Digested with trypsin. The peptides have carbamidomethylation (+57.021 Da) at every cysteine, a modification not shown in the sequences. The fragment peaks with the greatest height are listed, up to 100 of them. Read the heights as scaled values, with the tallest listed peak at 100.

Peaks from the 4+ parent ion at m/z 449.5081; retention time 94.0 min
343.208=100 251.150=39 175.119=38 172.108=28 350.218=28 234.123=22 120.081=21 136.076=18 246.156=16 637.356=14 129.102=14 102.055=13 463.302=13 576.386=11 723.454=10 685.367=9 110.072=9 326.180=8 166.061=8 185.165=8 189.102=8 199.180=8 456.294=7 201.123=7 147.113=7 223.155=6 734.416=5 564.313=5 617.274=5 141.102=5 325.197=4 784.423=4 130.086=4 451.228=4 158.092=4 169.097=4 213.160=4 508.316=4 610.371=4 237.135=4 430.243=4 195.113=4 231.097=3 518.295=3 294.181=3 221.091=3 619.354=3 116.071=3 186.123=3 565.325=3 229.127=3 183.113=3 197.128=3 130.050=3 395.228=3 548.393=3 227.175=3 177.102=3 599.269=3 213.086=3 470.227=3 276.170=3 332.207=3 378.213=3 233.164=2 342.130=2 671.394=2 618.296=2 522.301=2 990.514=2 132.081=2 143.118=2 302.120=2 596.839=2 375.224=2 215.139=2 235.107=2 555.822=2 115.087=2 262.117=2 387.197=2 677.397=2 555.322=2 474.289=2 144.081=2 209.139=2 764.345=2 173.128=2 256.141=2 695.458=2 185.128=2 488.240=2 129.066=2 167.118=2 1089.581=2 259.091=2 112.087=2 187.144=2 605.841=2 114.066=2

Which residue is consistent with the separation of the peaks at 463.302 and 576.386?
Here the gap is 113.084, a match for leucine or isoleucine (L/I) with its residue mass of 113.084.

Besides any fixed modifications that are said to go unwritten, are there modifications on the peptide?
Modifications to report: none.

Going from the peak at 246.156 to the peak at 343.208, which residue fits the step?
The peaks are 97.052 apart, matching proline (P) with residue mass 97.053.

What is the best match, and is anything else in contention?
LHVLLFKEETEIPAR, very high, 99%

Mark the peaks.
175.119 y1, 246.156 y2, 343.208 y3, 172.108 y3++, 456.294 y4, 251.150 b2, 350.218 b3, 463.302 b4, 576.386 b5, 723.454 b6, 555.322 b9++, 605.841 b10++, 158.092 y1-NH3, 229.127 y2-NH3, 325.197 y3-H2O, 326.180 y3-NH3, 332.207 b3-H2O, 596.839 b10-H2O++, 223.155 a2, 548.393 a5, 695.458 a6, 141.102 int(PA-CO), 169.097 int(PA), 185.165 int(VL-CO), 199.180 int(LL-CO), 209.139 int(HV-CO), 213.086 int(ET-H2O), 213.160 int(VL), 227.175 int(LL), 231.097 int(ET), 237.135 int(HV), 259.091 int(EE), 276.170 int(FK), 518.295 int(LFKE), 102.055 Imm-E, 110.072 Imm-H, 112.087 Imm-R-NH3, 120.081 Imm-F, 555.822 b9++ iso1

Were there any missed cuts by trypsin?
missed=1; after K7.

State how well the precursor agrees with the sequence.
Since the calculated m/z is 449.5083, the error works out to -0.4 ppm.